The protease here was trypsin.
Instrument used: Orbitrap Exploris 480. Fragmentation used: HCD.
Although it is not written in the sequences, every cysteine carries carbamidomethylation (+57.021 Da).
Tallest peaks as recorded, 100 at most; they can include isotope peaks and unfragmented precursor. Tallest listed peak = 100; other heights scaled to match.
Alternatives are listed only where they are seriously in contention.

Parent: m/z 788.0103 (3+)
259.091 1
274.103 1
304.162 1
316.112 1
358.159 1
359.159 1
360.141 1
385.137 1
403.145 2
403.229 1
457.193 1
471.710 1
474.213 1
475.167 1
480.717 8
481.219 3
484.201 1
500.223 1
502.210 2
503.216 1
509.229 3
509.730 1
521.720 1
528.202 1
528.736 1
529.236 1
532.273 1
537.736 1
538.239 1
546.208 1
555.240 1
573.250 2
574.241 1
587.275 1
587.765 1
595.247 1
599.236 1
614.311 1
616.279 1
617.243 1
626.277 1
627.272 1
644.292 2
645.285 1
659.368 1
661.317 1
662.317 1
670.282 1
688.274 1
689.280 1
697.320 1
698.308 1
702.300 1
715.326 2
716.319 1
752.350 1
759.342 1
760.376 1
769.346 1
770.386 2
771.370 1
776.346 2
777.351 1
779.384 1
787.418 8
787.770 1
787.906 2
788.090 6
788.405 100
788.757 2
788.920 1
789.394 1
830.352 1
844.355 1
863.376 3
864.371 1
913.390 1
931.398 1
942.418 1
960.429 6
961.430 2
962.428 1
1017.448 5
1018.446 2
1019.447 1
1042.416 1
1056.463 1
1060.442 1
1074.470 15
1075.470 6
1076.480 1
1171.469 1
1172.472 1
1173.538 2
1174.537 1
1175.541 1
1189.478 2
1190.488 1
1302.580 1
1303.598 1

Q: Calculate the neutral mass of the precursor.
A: The value is 2361.009 Da, the product of (m/z − 1.00728) and 3.

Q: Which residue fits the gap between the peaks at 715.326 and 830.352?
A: Difference 115.026, in line with aspartate (D) (residue mass 115.027).

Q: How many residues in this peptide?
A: 23 amino acid residues.

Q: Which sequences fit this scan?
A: SGEEVAAADTEEVGGPSDEEVER
P(correct): 99%

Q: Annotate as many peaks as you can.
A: 259.091 internal EE, 274.103 b3, 304.162 y2, 316.112 internal GEE, 358.159 internal EEV, 359.159 internal AADT, 360.141 internal TEE, 385.137 b4-H2O, 403.145 b4, 403.229 y3, 471.710 y8-H2O++, 475.167 internal DTEE, 480.717 y8++, 481.219 y8++ M+1, 484.201 b5-H2O, 500.223 y9-H2O++, 502.210 b5, 503.216 b5 M+1, 509.229 y9++, 509.730 y9++ M+1, 528.736 y10-H2O++, 529.236 y10-H2O++ M+1, 532.273 y4, 537.736 y10++, 538.239 y10++ M+1, 555.240 b6-H2O, 573.250 b6, 587.275 y11++, 626.277 b7-H2O, 644.292 b7, 661.317 y5, 662.317 y5 M+1, 697.320 b8-H2O, 715.326 b8, 716.319 y13++, 776.346 y6, 777.351 y6 M+1, 830.352 b9, 863.376 y7, 913.390 b10-H2O, 931.398 b10, 942.418 y8-H2O, 960.429 y8, 961.430 y8 M+1, 962.428 y8 M+2, 1017.448 y9, 1018.446 y9 M+1, 1019.447 y9 M+2, 1056.463 y10-H2O, 1060.442 b11, 1074.470 y10, 1075.470 y10 M+1, 1076.480 y10 M+2, 1171.469 b12-H2O, 1172.472 b12-H2O M+1, 1173.538 y11, 1174.537 y11 M+1, 1175.541 y11 M+2, 1189.478 b12, 1190.488 b12 M+1, 1302.580 y12

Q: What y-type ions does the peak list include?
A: y2, y3, y4, y5, y6, y7, y8, y9, y10, y11, y12 and y13.

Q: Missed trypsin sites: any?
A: Zero missed sites.

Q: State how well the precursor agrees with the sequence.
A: Calculated m/z 788.0103 implies an error of 0.0 ppm.